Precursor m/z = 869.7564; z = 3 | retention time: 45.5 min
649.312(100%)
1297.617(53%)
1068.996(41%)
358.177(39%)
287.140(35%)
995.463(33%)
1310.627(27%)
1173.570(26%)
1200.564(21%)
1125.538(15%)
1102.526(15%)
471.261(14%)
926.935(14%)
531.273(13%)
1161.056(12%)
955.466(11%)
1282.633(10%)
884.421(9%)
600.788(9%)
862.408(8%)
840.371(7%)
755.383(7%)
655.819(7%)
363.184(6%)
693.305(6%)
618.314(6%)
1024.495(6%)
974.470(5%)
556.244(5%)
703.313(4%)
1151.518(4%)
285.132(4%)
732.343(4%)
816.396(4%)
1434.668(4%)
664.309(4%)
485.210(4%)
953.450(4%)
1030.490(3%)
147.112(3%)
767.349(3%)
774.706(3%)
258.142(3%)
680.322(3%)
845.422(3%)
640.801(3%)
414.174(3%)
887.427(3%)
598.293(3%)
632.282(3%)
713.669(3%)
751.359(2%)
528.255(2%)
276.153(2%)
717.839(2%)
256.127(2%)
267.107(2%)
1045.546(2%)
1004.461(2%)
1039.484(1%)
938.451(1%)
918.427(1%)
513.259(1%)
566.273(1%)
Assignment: [Acetyl]-MLAIFHEAFAHPPEELNSPASEK (prob. 0.99)
Mods: acetylation on the N-terminus; Molecular formula: C118H175N29O36S; Precursor error: -0.1 ppm; Explained intensity: 89%; Cleavages seen: 18 of 22; Measured neutral mass: 2606.247 Da
Fragment assignments: y(1) = 147.112 | int SPA = 256.127 | y(2)-18 = 258.142 | int HE = 267.107 | y(2) = 276.153 | int FH = 285.132 | b(2) = 287.140 | b(3) = 358.177 | y(3) = 363.184 | int FHE = 414.174 | b(4) = 471.261 | int FHEA = 485.210 | y(5)-18 = 513.259 | y(5) = 531.273 | int PPEEL = 566.273 | y(11)^2 = 600.788 | y(6) = 618.314 | y(12)-17^2 = 640.801 | y(12)^2 = 649.312 | b(11)^2 = 655.819 | int PPEELN = 680.322 | y(13)^2 = 717.839 | y(7) = 732.343 | b(6) = 755.383 | y(8) = 845.422 | y(16)^2 = 862.408 | b(7) = 884.421 | y(17)-17^2 = 918.427 | y(17)^2 = 926.935 | b(16)^2 = 938.451 | b(8) = 955.466 | y(9) = 974.470 | b(17)^2 = 995.463 | b(18)-17^2 = 1030.490 | y(19)^2 = 1068.996 | b(9) = 1102.526 | y(20)^2 = 1125.538 | y(21)^2 = 1161.056 | b(10) = 1173.570 | y(11) = 1200.564 | a(11) = 1282.633 | y(12) = 1297.617 | b(11) = 1310.627 | y(13) = 1434.668

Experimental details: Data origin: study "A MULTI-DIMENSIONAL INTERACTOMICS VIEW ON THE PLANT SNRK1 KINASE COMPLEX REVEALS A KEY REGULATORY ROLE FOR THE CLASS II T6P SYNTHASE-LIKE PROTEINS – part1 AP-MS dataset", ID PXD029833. Sample source (organism): Arabidopsis thaliana. Proteolysis: trypsin.